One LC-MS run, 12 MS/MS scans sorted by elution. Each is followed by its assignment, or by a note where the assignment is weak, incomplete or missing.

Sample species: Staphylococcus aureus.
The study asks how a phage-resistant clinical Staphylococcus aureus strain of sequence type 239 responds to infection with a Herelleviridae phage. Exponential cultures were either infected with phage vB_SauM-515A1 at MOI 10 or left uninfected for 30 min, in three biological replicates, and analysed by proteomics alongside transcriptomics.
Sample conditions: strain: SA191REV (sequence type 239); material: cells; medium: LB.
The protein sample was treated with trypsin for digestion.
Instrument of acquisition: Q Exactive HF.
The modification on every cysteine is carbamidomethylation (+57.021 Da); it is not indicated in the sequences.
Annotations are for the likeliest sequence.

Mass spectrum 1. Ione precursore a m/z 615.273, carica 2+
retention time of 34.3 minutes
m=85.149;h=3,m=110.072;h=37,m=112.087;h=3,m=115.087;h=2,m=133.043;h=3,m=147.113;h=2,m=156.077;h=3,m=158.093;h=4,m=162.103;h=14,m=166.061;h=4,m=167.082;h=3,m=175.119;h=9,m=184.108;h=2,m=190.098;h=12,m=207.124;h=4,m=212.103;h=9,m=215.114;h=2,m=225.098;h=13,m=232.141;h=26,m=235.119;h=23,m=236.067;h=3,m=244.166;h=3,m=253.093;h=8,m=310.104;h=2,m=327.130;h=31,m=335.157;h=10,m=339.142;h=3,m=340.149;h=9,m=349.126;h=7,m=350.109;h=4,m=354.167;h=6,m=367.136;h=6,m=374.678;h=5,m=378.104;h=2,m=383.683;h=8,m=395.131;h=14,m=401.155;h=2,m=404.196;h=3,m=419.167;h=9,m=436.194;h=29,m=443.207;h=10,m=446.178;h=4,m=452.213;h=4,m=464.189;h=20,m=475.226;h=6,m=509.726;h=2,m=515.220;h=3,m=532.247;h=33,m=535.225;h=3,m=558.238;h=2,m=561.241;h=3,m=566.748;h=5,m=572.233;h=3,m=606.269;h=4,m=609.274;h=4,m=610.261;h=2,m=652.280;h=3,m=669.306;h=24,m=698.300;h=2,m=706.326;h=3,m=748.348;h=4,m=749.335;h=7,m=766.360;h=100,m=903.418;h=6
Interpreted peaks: y8 766.360; imm. H 110.072; y6 532.247; b3 327.130; a4 436.194; y2 232.141; y7 669.306; int HP 235.119; b4 464.189; int DH-CO 225.098; y7 2+ 335.157; y9-H2O 2+ 443.207; y1 175.119; b2 212.103; y8 2+ 383.683; int DH 253.093; y8-NH3 749.335; y9 903.418; int NDH 367.136; y5 475.226; y11 2+ 566.748; y8-H2O 2+ 374.678; y8-H2O 748.348; precursor-H2O 2+ 606.269; int HP-CO 207.124; y9 2+ 452.213; b4-H2O 446.178; y1-NH3 158.093; int PHGGGE 535.225; y7-NH3 652.280; imm. R-NH3 112.087; b5 561.241; y6-NH3 515.220; a2 184.108; y2-NH3 215.114; b6 698.300; y10 2+ 509.726; y11-NH3 2+ 558.238; b3-NH3 310.104
Ranked matches:
- PNDHPHGGGEGR [0.99]

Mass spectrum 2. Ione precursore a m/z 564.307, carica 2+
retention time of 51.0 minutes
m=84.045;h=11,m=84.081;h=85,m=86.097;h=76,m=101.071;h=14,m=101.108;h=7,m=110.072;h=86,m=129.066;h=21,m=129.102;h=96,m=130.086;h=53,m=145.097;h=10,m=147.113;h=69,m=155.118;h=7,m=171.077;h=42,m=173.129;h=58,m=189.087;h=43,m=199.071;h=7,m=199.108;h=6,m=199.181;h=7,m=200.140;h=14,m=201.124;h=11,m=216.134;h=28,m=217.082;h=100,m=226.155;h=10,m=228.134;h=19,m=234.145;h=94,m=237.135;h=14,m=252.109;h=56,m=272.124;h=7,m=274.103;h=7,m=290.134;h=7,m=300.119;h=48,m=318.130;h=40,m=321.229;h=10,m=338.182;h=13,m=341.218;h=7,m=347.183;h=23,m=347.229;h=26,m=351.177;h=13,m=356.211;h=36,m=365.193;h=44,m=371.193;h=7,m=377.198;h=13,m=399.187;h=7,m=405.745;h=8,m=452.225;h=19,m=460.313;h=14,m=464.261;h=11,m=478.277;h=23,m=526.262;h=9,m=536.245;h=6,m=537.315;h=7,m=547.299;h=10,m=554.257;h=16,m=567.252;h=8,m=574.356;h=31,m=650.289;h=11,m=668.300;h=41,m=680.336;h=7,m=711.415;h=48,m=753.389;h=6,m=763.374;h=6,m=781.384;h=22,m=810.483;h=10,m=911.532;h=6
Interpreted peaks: b2 217.082; y1-H2O 129.102; y2 234.145; imm. H 110.072; imm. K-NH3 84.081; imm. L/I 86.097; y1 147.113; int TV-CO 173.129; int HN 252.109; y1-NH3 130.086; y6 711.415; b3-H2O 300.119; int HNI 365.193; a2 189.087; b6 668.300; b3 318.130; y6 2+ 356.211; y5 574.356; y2-H2O 216.134; y3 347.229; int HNIL 478.277; b7 781.384; int TVHN 452.225; int NI 228.134; b5 554.257; int VH 237.135; int NI-CO 200.140; y4 460.313; int VHN 351.177; int TVH 338.182; b6-H2O 650.289; int VHNI 464.261; int TV 201.124; y7 810.483; a5 526.262; y7 2+ 405.745; imm. K 101.108; a3 290.134; int NIL 341.218; b2-H2O 199.071; b4-H2O 399.187; y8 911.532; a7 753.389; b7-H2O 763.374; b5-H2O 536.245
Ranked matches:
- TDTVHNILSK [0.99]

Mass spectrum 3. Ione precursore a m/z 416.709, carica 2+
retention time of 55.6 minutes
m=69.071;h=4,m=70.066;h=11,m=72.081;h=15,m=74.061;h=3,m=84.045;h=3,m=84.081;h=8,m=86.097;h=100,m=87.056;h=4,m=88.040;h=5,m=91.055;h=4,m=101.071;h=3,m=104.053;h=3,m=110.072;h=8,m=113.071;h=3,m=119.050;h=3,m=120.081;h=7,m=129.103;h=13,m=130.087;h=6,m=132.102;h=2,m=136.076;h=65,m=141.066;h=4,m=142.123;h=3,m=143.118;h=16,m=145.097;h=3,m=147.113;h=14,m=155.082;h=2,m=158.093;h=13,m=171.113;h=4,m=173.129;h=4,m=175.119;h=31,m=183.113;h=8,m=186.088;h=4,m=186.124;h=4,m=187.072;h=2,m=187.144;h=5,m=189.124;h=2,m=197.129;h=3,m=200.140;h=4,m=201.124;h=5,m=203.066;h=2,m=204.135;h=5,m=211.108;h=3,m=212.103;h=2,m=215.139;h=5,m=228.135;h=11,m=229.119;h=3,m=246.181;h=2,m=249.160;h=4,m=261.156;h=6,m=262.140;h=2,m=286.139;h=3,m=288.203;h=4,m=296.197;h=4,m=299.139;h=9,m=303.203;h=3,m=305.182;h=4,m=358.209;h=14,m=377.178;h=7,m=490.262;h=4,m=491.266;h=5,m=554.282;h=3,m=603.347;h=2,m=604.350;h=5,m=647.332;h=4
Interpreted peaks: imm. Y 136.076; y1 147.113; y4 358.209; y1-H2O 129.103; imm. P 70.066; a2 299.139; imm. K-NH3 84.081; imm. F 120.081; y1-NH3 130.087; y3 261.156; y2 204.135; y2-H2O 186.124; int PGG 212.103
Ranked matches:
- YYFPGGK via the M+1 peak [0.55]
- other [0.45]

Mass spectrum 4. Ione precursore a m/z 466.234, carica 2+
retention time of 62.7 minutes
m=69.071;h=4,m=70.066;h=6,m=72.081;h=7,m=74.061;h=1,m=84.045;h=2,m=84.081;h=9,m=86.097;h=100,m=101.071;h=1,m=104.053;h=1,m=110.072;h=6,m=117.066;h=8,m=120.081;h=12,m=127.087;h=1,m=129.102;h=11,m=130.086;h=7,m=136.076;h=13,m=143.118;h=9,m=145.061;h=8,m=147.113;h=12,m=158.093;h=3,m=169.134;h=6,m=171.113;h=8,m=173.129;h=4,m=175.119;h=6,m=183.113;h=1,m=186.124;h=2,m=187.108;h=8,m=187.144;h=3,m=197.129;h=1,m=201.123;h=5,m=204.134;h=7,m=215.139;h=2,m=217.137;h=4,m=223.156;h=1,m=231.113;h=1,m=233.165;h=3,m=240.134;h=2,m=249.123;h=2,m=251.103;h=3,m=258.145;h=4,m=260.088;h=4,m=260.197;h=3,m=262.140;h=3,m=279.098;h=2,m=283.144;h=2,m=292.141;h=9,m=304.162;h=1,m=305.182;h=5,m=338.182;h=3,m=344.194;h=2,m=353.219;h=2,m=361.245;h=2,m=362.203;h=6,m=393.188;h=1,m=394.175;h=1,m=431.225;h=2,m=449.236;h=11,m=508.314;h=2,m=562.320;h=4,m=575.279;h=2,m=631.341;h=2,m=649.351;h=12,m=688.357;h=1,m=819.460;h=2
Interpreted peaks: imm. L/I 86.097; imm. Y 136.076; y1 147.113; imm. F 120.081; y1-H2O 129.102; imm. K-NH3 84.081; b2 145.061; a2 117.066; y1-NH3 130.086; b3 260.088; int DY-CO 251.103; y2 260.197; int TI-CO 187.144; int DY 279.098; y3 361.245; y4 508.314; int FT 249.123; int TI 215.139; int TI-H2O 197.129; int FT-H2O 231.113; imm. T 74.061
Ranked matches:
- SGDYFTIK via the M+1 peak [0.85]
- other [0.15]

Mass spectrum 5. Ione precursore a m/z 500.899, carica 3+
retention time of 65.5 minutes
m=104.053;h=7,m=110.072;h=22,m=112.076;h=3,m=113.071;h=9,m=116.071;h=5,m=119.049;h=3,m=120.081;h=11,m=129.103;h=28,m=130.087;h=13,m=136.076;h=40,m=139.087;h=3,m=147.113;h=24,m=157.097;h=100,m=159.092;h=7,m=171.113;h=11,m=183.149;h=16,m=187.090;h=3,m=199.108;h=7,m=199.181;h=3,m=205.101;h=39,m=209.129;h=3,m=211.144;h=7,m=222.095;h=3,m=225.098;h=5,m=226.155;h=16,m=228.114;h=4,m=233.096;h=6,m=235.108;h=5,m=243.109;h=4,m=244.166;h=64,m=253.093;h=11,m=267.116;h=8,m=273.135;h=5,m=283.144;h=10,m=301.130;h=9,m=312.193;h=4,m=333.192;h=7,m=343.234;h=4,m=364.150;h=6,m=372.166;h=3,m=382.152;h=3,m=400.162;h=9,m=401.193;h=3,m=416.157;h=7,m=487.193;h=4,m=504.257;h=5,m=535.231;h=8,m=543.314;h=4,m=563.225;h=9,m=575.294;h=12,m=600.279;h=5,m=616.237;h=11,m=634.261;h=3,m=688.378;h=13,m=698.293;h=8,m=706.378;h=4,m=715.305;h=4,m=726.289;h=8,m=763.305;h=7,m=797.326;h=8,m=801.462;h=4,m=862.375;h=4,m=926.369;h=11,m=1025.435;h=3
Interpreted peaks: y2 244.166; imm. Y 136.076; a2 205.101; y1-H2O 129.103; y1 147.113; imm. H 110.072; y2-H2O 226.155; y1-NH3 130.087; imm. F 120.081; int YFDH 563.225; int FDH 400.162; imm. M 104.053; int DHY 416.157; int YAE 364.150; b2 233.096; y6 706.378; y5 543.314; int DHYA 487.193; y3 343.234; int HYA 372.166
Ranked matches:
- TMYFDHYAEVPK [0.99]

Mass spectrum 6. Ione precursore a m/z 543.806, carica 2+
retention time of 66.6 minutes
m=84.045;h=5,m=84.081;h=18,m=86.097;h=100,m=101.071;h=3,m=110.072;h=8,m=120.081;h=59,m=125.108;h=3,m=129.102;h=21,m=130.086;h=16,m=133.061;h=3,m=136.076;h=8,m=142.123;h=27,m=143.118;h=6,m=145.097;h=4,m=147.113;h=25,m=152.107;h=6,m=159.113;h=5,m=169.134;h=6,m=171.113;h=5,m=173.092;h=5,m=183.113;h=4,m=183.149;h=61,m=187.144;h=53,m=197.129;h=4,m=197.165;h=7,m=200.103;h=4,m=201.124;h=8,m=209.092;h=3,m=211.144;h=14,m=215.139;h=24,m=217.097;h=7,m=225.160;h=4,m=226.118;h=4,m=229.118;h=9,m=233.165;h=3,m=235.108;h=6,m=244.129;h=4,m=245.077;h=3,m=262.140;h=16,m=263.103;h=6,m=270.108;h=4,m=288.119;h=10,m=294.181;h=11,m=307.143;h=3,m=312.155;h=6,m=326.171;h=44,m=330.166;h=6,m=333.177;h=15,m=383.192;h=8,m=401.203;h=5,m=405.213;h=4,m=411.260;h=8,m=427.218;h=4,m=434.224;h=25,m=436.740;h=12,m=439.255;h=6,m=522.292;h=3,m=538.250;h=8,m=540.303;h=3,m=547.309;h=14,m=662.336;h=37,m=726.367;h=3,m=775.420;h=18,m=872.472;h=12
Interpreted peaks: imm. L/I 86.097; int PI-CO 183.149; a2 187.144; int PID 326.171; y6 662.336; y4 434.224; y1 147.113; b2 215.139; y1-H2O 129.102; imm. K-NH3 84.081; y7 775.420; y2 262.140; y1-NH3 130.086; y3 333.177; y5 547.309; int PI 211.144; y8 2+ 436.740; y8 872.472; b3-H2O 294.181; int TAD 288.119; int ID 229.118; int ID-CO 201.124; int DIT 330.166; int DIT-H2O 312.155; int PIDI 439.255; int TA 173.092; int DITA 401.203; y2-H2O 244.129; int TPID 427.218; b2-H2O 197.129; int TAD-H2O 270.108; int TA-CO 145.097; b5-H2O 522.292; b5 540.303
Ranked matches:
- ITPIDITADK [0.99]

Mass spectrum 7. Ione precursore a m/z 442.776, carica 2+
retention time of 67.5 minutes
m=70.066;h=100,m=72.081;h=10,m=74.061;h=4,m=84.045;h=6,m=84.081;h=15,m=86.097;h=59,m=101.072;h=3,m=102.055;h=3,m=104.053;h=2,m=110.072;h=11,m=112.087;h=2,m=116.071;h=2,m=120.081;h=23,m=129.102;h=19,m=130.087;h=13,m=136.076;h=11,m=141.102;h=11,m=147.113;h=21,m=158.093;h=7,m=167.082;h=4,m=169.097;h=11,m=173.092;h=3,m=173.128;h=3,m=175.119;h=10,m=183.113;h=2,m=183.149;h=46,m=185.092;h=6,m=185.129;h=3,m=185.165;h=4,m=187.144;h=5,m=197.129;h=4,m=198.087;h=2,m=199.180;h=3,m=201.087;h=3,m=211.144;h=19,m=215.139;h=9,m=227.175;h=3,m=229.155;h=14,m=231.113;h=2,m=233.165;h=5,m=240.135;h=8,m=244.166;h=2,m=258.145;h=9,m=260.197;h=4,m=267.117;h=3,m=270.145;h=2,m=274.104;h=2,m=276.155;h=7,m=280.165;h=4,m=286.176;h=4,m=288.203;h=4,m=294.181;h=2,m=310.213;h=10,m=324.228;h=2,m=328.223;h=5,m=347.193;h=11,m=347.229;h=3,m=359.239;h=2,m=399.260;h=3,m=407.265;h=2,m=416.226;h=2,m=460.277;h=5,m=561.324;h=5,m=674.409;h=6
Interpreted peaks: imm. P 70.066; imm. L/I 86.097; a2 183.149; y1 147.113; y1-H2O 129.102; b2 211.144; imm. K-NH3 84.081; y1-NH3 130.087; y3 347.193; int LLT-H2O 310.213; int LT 215.139; y2-H2O 258.145; y2 276.155; y6 674.409; imm. E-H2O 84.045; y4 460.277; y5 561.324; int LT-CO 187.144; int LLT 328.223; int TLA 286.176; int LT-H2O 197.129; imm. T 74.061; int LL 227.175; imm. E 102.055; int LA 185.129; int AE 201.087; int LTLA 399.260; int LL-CO 199.180; int AE-CO 173.092; b3 324.228; b4-H2O 407.265
Ranked matches:
- PLLTLAEK [0.99]

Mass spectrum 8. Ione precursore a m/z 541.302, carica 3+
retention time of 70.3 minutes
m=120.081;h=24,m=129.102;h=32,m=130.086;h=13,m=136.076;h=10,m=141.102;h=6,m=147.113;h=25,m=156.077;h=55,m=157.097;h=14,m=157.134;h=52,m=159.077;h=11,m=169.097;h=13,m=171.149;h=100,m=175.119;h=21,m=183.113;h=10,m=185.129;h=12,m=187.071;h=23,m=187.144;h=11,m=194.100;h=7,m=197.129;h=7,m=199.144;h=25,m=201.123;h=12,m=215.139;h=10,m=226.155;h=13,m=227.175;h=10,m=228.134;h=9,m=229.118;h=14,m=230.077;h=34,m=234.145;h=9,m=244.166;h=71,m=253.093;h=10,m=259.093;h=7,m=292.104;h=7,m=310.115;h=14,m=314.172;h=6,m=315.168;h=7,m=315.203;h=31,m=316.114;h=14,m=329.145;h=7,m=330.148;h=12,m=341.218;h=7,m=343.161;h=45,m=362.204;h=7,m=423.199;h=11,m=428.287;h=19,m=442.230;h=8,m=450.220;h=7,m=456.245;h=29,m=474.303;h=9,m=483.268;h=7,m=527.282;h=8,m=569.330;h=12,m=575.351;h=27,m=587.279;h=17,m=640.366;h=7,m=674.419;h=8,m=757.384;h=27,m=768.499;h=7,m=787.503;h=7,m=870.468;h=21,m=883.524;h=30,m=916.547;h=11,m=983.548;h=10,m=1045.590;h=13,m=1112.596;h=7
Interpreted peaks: a2 157.134; y5 575.351; y1 175.119; y9 1045.590; b2 185.129; y8 916.547; y4 474.303; y6 674.419; y7 787.503
Ranked matches:
- ALGPTHEELVTSIVR [0.90]

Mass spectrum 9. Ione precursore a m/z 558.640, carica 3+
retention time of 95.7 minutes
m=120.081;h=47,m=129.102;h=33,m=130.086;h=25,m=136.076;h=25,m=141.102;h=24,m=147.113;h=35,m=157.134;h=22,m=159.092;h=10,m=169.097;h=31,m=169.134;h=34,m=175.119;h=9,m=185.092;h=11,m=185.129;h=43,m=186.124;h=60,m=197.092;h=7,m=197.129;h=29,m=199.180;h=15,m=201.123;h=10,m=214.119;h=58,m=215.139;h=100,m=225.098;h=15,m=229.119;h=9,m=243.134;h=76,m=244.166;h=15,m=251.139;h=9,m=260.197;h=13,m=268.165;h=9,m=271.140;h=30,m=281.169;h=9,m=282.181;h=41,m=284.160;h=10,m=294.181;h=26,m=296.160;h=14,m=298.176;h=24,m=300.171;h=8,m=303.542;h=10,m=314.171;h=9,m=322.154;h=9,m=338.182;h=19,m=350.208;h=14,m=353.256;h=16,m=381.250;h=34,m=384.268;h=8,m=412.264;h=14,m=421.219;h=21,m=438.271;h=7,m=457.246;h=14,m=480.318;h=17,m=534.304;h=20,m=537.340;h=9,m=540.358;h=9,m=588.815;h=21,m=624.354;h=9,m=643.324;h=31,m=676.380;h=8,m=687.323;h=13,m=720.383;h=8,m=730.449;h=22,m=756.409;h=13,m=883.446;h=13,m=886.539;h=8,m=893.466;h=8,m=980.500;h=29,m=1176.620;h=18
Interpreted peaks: a2 215.139; b2 243.134; imm. F 120.081; y1 147.113; y1-H2O 129.102; y4 643.324; y7 980.500; y2 294.181; y1-NH3 130.086; imm. Y 136.076; y9 2+ 588.815; int PVSH 421.219; int PVSHI 534.304; int SHI 338.182; y9 1176.620; int ELA-H2O 296.160; y3 457.246; y5 756.409; int PVS 284.160; imm. W 159.092; int ELA 314.171; int APV 268.165; int PVSHIW 720.383; y6 893.466
Ranked matches:
- IELAAPVSHIWYFK [0.98]

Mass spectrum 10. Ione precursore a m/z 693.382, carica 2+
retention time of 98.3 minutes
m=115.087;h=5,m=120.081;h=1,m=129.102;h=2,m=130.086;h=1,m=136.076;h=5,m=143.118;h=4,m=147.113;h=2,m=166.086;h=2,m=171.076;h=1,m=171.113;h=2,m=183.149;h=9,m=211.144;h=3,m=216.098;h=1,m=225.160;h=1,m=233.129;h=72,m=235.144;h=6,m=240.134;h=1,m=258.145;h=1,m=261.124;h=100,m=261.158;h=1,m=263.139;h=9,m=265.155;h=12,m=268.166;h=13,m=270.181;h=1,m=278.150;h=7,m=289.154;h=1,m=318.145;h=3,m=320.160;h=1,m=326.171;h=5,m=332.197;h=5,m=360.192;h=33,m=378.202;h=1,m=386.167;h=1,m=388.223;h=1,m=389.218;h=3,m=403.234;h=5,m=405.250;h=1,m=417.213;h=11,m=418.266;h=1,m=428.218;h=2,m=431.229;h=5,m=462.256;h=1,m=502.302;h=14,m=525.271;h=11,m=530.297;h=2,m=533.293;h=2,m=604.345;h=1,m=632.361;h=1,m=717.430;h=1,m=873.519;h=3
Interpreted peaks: a2 183.149; b3 326.171; b2 211.144; y1-H2O 129.102; y1 147.113; y5 533.293; y4 462.256; y2-H2O 258.145; y6 632.361; y1-NH3 130.086
Ranked matches:
- PIDVDTIVASVEK [0.85]
- other [0.15]

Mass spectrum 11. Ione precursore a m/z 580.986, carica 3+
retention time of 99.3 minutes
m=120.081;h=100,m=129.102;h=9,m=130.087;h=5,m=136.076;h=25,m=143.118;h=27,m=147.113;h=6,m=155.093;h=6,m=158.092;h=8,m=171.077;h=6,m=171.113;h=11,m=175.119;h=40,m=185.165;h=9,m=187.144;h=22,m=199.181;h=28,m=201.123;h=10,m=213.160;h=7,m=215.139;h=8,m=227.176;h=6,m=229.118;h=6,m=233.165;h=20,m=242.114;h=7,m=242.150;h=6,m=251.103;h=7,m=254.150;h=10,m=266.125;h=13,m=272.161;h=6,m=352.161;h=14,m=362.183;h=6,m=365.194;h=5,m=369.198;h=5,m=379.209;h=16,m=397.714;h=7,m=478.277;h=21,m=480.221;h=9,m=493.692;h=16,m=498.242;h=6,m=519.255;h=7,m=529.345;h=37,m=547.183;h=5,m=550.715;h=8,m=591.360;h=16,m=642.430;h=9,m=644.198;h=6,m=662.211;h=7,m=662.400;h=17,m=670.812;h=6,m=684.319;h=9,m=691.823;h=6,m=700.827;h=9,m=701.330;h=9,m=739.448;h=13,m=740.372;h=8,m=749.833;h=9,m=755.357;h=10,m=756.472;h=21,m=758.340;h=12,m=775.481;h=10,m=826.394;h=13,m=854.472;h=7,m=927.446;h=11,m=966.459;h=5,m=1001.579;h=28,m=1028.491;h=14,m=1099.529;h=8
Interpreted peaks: imm. F 120.081; y1 175.119; y9 1001.579; y4 478.277; a2 233.165; y6 662.400; y5 591.360; y3 379.209; int DVH 352.161; y7 775.481; int DVHQ 480.221; b6 740.372; y1-NH3 158.092; y3-NH3 362.183; int VHQ 365.194; b8 966.459
Ranked matches:
- FLDVHQPELAIVFGR [0.99]

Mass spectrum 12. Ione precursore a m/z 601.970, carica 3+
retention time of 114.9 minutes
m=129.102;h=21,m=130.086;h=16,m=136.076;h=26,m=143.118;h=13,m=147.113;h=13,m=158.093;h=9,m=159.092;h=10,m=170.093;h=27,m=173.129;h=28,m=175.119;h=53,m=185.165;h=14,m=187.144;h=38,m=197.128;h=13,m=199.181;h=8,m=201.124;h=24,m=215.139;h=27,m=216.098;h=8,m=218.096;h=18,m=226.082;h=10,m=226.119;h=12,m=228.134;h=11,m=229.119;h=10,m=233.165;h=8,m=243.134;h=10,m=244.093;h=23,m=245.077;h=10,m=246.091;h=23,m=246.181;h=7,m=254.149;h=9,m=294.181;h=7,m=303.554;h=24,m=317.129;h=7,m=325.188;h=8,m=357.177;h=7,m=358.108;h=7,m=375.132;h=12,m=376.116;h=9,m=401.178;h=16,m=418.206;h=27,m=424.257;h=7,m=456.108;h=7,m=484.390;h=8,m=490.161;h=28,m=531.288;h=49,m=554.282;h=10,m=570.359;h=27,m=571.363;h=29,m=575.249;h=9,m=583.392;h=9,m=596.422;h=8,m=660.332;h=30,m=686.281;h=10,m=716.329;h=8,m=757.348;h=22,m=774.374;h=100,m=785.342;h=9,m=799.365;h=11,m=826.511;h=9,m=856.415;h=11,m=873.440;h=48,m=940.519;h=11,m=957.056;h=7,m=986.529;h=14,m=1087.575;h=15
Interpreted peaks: y6 774.374; y1 175.119; y4 531.288; y7 873.440; int IT-CO 187.144; y5 660.332; b4 490.161; y3 418.206; int IT 215.139; int DL-CO 201.124; int NE 244.093; b2 246.091; y6-NH3 757.348; a2 218.096; y3-NH3 401.178; y9 1087.575; y8 986.529; int IT-H2O 197.128; b3 375.132; b7-H2O 799.365; y7-NH3 856.415; int LN 228.134; int NE-H2O 226.082; int ED 245.077; int DL 229.119; int EL 243.134; int MED 376.116; y1-NH3 158.093; int NE-CO 216.098; b6 716.329; b3-NH3 358.108; int NEL 357.177
Ranked matches:
- NMEDLITLVNELNER via the M+1 peak [0.99]